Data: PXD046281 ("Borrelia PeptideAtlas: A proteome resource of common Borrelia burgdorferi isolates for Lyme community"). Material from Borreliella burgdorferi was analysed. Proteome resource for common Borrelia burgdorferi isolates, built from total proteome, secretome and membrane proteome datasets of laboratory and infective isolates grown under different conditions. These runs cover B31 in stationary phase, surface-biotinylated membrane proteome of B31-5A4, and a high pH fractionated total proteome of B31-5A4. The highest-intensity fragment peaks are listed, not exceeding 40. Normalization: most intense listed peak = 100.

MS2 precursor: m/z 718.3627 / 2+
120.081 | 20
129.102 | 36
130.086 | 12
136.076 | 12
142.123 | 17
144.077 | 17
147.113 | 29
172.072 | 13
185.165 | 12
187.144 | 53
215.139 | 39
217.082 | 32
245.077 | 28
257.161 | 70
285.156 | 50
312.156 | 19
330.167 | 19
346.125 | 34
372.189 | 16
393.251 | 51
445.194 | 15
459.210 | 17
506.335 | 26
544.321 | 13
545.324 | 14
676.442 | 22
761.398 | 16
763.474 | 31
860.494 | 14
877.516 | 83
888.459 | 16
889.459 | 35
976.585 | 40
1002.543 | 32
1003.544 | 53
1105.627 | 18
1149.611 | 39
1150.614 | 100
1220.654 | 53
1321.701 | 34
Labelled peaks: no assignments
Best candidate: unassigned
Measured neutral mass: 1434.711 Da